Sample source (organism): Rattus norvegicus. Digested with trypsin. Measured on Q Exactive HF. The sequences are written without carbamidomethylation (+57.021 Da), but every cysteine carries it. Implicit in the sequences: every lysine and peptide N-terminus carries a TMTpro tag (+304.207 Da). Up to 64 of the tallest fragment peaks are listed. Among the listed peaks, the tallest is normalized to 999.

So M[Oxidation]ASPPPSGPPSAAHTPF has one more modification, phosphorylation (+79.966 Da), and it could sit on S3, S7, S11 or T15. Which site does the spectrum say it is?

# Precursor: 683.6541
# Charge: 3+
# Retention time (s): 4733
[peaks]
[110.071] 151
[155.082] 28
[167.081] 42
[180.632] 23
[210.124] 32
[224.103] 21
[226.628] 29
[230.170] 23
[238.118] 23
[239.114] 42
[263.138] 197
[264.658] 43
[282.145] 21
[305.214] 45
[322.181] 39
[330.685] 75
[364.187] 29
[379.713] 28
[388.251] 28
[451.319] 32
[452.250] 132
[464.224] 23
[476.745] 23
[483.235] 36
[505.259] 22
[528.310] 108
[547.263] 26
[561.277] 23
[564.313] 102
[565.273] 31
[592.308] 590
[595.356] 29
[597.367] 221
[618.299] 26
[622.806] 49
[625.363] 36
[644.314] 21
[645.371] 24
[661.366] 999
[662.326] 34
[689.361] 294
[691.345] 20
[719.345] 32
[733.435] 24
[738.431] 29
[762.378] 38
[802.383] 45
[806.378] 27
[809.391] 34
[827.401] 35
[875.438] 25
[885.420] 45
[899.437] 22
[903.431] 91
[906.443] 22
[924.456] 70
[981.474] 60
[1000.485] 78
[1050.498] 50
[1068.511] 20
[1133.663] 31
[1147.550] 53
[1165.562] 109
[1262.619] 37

The modification must be on S3, not on S7, to fit y11 at 1068.511, y12 at 1165.562 and y13 at 1262.619. y9 at 924.456, y10 at 981.474 and y12 at 1165.562 can be matched with the modification on S3, but not with it on S11. Localization to S3 is in line with y9 at 924.456, y10 at 981.474 and y12 at 1165.562; localization to T15 is not. The modification is placed on S3, which gives M[Oxidation]AS[Phospho]PPPSGPPSAAHTPF.

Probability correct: 0.99
Assignments: {"Imm-H": 110.071, "GP internal": 155.082, "HT internal": 239.114, "y2": 263.138, "PPS internal": 282.145, "tag ion": 305.214, "y3": 364.187, "b1": 452.250, "PSAAH internal": 464.224, "y4-H2O": 483.235, "PPSAAH internal": 561.277, "PSAAHT internal": 565.273, "b3-H3PO4": 592.308, "y13-H2O 2+": 622.806, "b4-H3PO4": 689.361, "y8-H2O": 809.391, "y8": 827.401, "y9-H2O": 906.443, "y9": 924.456, "y10": 981.474, "y11-H2O": 1050.498, "y11": 1068.511, "y12-H2O": 1147.550, "y12": 1165.562, "y13": 1262.619}